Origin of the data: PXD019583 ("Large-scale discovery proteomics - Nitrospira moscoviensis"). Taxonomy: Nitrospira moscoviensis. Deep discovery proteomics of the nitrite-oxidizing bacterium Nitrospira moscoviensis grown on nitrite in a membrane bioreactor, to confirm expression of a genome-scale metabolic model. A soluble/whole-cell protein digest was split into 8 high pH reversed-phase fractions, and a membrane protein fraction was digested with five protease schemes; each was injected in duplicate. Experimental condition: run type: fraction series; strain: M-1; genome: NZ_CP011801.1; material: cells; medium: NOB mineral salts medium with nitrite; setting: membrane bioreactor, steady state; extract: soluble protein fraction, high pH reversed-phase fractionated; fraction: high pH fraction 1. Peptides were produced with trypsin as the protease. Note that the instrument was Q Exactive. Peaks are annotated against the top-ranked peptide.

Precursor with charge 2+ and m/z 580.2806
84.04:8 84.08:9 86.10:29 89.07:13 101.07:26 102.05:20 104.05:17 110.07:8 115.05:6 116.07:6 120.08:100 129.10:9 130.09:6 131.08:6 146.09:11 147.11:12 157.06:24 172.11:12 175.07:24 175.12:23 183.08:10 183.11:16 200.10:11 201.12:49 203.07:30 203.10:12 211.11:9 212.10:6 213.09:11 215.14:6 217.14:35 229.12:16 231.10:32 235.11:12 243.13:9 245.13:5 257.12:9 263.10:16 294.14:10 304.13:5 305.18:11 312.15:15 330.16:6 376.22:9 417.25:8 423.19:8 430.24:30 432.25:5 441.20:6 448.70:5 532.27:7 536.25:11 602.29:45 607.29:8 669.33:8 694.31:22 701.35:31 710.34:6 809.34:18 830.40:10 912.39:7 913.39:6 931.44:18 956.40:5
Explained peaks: y1 (116.07), y4 (430.24), y6 (602.29), y7 (701.35), y8 (830.40), y9 (931.44), b2 (229.12), b3 (330.16), b2-H2O (211.11), b3-H2O (312.15), b4-H2O (441.20), a1 (102.05), a2 (201.12), Imm-E-H2O (84.04)
Match: EVTEVGDTGRP
Estimated confidence: secure, 99%
Molecular formula: C47H78N14O20 | Monoisotopic mass: 1158.5517 Da | Intensity explained: 27% | Cleavages seen: 6 of 10 | Source protein: Putative Glyoxalase (NITMOv2_4632, A0A0K2GJ78) | Observed mass: 1158.547 Da | Residues the ladder does not order: E1-V2, G6-D7, T8-R10